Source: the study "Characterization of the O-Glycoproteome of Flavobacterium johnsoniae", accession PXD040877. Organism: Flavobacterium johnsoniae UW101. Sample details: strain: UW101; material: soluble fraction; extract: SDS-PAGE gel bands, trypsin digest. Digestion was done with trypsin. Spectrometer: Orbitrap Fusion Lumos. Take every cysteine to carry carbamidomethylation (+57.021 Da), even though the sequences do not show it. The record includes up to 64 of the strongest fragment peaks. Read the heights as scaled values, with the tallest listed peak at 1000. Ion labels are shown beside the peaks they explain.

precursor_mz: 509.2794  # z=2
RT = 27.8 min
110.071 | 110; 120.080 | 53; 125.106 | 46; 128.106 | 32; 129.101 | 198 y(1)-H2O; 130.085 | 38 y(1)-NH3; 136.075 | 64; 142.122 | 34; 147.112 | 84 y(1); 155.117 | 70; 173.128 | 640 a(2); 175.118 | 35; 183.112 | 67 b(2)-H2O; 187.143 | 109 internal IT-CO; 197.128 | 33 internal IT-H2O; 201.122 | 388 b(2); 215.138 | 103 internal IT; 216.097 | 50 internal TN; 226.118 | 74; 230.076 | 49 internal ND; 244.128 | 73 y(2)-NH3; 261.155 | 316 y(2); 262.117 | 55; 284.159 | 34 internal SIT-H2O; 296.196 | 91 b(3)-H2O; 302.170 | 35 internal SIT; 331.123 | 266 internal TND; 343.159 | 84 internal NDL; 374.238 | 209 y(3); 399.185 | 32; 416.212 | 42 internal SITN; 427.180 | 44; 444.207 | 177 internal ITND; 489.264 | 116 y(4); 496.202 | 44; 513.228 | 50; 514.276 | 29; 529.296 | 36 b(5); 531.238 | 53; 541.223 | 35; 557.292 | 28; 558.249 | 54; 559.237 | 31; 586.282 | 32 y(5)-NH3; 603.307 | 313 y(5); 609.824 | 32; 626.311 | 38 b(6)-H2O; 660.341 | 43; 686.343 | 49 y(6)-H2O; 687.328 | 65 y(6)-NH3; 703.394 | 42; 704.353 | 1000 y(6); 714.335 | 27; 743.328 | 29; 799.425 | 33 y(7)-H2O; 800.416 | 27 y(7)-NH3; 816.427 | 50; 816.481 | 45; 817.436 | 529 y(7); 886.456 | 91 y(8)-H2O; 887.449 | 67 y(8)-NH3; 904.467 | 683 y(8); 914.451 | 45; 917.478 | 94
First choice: LSITNDLNK, probability 99%
Chemical formula: C43H76N12O16
Calculated mass: 1016.5502 Da
Matched intensity: 82%
Protein match: DUF445 domain-containing protein (Fjoh_1763, A5FJ25)
Species: Flavobacterium johnsoniae
Precursor neutral mass: 1016.544 Da
Order not shown by the fragments: none